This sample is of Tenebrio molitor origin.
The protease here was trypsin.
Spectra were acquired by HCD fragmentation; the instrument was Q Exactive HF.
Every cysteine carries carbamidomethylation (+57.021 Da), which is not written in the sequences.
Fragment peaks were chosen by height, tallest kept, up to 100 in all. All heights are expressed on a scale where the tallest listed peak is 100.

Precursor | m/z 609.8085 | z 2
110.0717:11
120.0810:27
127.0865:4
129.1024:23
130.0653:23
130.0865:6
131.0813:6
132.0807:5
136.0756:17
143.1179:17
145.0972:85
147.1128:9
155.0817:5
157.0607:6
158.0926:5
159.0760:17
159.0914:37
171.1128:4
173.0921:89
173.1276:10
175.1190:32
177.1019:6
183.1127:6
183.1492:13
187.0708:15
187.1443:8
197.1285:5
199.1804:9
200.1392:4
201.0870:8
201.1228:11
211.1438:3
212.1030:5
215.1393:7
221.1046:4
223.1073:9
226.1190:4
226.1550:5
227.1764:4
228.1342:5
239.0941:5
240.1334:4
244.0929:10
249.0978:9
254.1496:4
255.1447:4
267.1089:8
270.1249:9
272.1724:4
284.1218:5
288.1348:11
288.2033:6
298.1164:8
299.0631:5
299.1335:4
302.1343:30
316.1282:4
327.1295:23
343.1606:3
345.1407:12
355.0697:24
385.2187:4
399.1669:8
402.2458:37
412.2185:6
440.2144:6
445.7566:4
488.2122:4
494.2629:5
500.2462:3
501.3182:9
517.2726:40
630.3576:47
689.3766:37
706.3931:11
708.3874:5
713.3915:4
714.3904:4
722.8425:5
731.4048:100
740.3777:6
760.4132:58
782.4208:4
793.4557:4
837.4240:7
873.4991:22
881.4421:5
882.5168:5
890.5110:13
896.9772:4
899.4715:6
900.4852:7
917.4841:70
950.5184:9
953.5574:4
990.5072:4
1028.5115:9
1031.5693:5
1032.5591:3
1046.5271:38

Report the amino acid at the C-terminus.
It is arginine (R).

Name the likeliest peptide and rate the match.
1. TAEWTLDNLR [0.99]

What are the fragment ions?
- y1 +R, 175.1190
- y2 +L, 288.2033
- y3 +N, 402.2458
- y4 +D, 517.2726
- y5 +L, 630.3576
- y6 +T, 731.4048
- y7 +W, 917.4841
- y8 +E, 1046.5271
- b2 +TA, 173.0921
- b3 +E, 302.1343
- b4 +W, 488.2122
- y1-NH3, 158.0926
- y3-NH3, 385.2187
- y4-NH3, 500.2462
- y6-H2O, 713.3915
- y7-H2O, 899.4715
- y8-H2O, 1028.5115
- b2-H2O, 155.0817
- b3-H2O, 284.1218
- a2, 145.0972
- TL-CO internal, 187.1443
- TL-H2O internal, 197.1285
- NL-CO internal, 200.1392
- AE internal, 201.0870
- TL internal, 215.1393
- NL internal, 228.1342
- WT-H2O internal, 270.1249
- WT internal, 288.1348
- EW-H2O internal, 298.1164
- EW internal, 316.1282
- LDN internal, 343.1606
- imm(W), 159.0914

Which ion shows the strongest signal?
Ion y6 is the peak at m/z 731.4048: the last 6 residues (TLDNLR), charge 1+.

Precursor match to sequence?
The error is -1.3 ppm, given a calculated m/z of 609.8093.